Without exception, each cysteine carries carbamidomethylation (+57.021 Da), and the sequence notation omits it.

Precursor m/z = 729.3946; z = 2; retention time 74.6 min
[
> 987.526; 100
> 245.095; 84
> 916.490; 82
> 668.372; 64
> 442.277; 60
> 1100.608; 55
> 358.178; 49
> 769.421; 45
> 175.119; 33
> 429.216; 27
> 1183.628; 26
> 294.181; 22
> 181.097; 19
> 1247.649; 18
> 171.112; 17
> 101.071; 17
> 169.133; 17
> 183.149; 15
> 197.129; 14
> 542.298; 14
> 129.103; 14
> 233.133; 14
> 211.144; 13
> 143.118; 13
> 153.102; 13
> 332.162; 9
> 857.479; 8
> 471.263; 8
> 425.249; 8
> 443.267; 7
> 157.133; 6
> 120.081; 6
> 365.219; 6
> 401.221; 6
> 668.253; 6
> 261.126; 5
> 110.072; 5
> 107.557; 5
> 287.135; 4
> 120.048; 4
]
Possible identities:
  IPM(ox)IAFTPEPGIR (75%)
  IPM(ox)LAFTPEPGIR (25%)
The sequence fits with Ile and with Leu.
Measured neutral mass: 1456.775 Da
Assigned peaks (first sequence): y9+ 987.526, internal PM(ox) 245.095, y8+ 916.490, y6+ 668.372, y4+ 442.277, y10+ 1100.608, b3+ 358.178, y7+ 769.421, y1+ 175.119, internal PM(ox)IA 429.216, b3-CH4SO+ 294.181, y11+ 1247.649, internal GI 171.112, a2+ 183.149, b5+ 542.298, internal M(ox)I-CO 233.133, b2+ 211.144, internal GI-CO 143.118, internal M(ox)IA 332.162, b4+ 471.263, y4-NH3+ 425.249, a4+ 443.267, imm. F 120.081, internal M(ox)I 261.126

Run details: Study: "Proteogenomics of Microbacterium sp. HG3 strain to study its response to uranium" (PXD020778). The sample was taken from Microbacterium sp. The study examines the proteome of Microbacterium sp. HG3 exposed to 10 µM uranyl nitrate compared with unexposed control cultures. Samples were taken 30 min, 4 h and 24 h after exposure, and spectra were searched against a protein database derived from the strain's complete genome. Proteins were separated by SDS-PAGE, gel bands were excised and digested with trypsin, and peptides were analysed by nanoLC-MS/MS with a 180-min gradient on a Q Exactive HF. Conditions of this sample: strain: HG3. Peptides were produced with trypsin as the protease. Measured on Q Exactive HF.